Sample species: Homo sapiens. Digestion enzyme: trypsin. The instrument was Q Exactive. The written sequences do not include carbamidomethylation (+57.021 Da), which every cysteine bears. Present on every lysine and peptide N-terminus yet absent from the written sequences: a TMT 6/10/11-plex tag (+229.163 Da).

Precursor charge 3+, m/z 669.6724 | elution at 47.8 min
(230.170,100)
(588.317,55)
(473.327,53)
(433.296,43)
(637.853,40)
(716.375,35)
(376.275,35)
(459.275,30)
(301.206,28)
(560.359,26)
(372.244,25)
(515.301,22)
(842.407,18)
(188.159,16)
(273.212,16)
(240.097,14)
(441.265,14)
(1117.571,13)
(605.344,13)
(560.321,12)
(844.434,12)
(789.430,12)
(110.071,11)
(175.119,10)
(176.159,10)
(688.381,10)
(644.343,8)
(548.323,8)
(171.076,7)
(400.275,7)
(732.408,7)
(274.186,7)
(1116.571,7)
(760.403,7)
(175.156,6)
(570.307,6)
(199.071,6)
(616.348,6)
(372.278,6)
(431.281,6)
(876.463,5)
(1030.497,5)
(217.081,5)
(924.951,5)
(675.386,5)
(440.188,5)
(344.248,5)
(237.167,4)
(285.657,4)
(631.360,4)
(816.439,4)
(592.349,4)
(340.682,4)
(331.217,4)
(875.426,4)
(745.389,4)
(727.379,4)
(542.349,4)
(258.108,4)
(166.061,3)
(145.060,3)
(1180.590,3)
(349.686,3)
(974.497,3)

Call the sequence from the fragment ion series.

The precursor m/z of 669.6724 at charge 3+ translates to a neutral mass of 2005.995 Da.

Take water plus a proton (19.018) as the start and read the y series from the C-terminus:
y1 376.275: +357.257 = K(+229.16)
y2 473.327: +97.052 = P
y3 560.359: +87.032 = S
y4 675.386: +115.027 = D
y5 732.408: +57.022 = G
y6 789.430: +57.022 = G
y7 876.463: +87.033 = S
From the end of the y ladder to the whole peptide (MH+): 1130.54 = residues not identified by this step

Take a proton (1.007) as the start and read the b series from the N-terminus:
b1 301.206: +300.199 = A with the terminal +229.16
b2 372.244: +71.038 = A
b3 459.275: +87.031 = S
b4 588.317: +129.042 = E
b5 716.375: +128.058 = Q
b6 844.434: +128.059 = Q
b? 1030.497: +186.063 = possibly W, or A + D, or E + G

Between the cleavages of b 1030.497 and y 876.463, by the precursor mass: 101.05 = T

Partial sequence: AASEQQ[186.063]TSGGDSPK.

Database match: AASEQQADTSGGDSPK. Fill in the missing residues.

The gap of 186.063 is AD, calculated 186.064.
The whole peptide comes to 2005.996 Da, against 2005.995 measured.

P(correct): 99%
Assigned peaks: y1 = 376.275, y2 = 473.327, y2²⁺ = 237.167, y3 = 560.359, y4 = 675.386, y5 = 732.408, y6 = 789.430, y7 = 876.463, b1 = 301.206, b2 = 372.244, b3 = 459.275, b4 = 588.317, b5 = 716.375, b6 = 844.434, b8 = 1030.497, y3-H2O = 542.349, b3-H2O = 441.265, b4-H2O = 570.307, a1 = 273.212, a2 = 344.248, a3 = 431.281, a4 = 560.321, a5 = 688.381, a6 = 816.439, SG internal = 145.060, SE-H2O internal = 199.071, SE internal = 217.081, EQ-H2O internal = 240.097, EQ internal = 258.108, cleaved tag = 230.170